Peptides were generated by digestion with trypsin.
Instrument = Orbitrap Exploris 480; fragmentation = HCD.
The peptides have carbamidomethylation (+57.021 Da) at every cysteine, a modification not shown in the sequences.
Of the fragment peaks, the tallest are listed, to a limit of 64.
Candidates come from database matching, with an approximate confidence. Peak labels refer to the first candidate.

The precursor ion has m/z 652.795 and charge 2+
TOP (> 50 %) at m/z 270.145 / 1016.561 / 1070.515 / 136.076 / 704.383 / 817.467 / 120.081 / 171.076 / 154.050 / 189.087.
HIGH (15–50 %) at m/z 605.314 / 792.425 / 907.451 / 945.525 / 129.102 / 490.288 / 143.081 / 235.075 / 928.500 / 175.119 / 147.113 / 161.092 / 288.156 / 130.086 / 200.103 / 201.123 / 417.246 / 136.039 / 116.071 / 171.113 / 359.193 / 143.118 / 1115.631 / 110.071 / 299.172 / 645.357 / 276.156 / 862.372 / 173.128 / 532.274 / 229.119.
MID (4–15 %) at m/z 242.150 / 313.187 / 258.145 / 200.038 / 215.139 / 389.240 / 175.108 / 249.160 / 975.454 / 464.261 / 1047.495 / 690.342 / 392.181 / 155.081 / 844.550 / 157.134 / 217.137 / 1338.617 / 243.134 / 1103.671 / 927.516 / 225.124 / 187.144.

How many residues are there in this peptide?
10 residues long.

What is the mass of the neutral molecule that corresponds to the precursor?
Mass (neutral) 1303.575 Da, computed as (m/z − 1.00728) × 2.

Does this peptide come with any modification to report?
Yes, list oxidation on M2.

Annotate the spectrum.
{"175.119": "y_1 +R", "417.246": "y_3 +IE", "532.274": "y_4 +D", "645.357": "y_5 +L", "792.425": "y_6 +F", "907.451": "y_7 +D", "1070.515": "y_8 +Y", "235.075": "b_2 +SM[Oxidation]", "171.076": "b_2-CH4SO", "120.081": "imm(F)", "136.076": "imm(Y)"}

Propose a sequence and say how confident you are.
SM[Oxidation]YDFLDIER
Confidence in the match: high
Other candidates: n/a
Probably mixed in: STVAQIVDTLEK, charge 2, m/z 652.36; its peaks: y_1 147.113, b_2 189.087, y_2 276.156, b_3 288.156, b_4 359.193, y_3 389.240, y_4 490.288, y_5 605.314, y_6 704.383, y_7 817.467, y_8 945.525, y_9 1016.561, y_10 1115.631